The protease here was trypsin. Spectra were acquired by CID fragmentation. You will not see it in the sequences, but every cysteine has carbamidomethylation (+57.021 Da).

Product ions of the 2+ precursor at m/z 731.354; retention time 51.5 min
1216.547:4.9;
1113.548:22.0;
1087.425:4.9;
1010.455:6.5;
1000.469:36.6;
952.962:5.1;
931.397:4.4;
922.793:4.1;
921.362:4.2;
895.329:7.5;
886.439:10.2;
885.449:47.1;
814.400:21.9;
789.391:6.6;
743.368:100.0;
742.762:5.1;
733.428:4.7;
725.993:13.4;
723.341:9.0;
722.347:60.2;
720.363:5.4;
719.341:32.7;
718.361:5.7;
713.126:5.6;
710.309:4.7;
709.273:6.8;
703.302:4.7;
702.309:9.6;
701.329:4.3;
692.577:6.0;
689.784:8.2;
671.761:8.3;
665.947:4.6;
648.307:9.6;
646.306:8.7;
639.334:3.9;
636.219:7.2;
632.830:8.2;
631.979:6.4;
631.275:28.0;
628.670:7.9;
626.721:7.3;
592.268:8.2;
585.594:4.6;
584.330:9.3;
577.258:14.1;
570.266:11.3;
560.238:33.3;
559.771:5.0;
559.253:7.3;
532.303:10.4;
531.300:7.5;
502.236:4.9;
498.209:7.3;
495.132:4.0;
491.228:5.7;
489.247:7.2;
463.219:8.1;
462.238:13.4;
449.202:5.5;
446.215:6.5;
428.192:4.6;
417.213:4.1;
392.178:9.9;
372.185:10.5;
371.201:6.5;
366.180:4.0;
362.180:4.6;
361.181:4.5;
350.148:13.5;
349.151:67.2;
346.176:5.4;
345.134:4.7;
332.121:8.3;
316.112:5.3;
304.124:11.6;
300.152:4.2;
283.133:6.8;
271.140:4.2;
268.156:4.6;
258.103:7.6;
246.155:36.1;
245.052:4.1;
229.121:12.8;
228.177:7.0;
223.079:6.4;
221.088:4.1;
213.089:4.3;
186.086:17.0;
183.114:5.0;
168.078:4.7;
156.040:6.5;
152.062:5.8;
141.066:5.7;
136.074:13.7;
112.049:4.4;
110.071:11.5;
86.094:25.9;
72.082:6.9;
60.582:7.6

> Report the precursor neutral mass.
Neutral mass: 1460.693 Da; formula: (m/z − 1.00728) × 2.

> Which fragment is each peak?
86.09: Imm-L/I, 136.07: Imm-Y, 168.08: b2-H2O, 186.09: b2, 246.16: y2, 300.15: int. LDA, 332.12: b3-NH3, 349.15: b3, 361.18: y3, 372.19: y7++, 392.18: int. YLD, 449.20: int. GYLD, 462.24: b4, 463.22: int. YLDA, 559.25: b5-H2O, 560.24: b5-NH3, 577.26: b5, 631.28: b6-NH3, 646.31: y6, 648.31: b6, 701.33: b7-H2O, 702.31: b7-NH3, 719.34: b7, 722.35: p-H2O++, 743.37: y7, 814.40: y8, 885.45: y9, 931.40: b9, 1000.47: y10, 1113.55: y11, 1216.55: b12

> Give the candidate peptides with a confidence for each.
QGYLDAAPDGIDAR
Est. probability: 0.99

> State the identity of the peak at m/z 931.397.
Peak at m/z 931.397, assigned b9: the first 9 residues (QGYLDAAPD), charge 1+.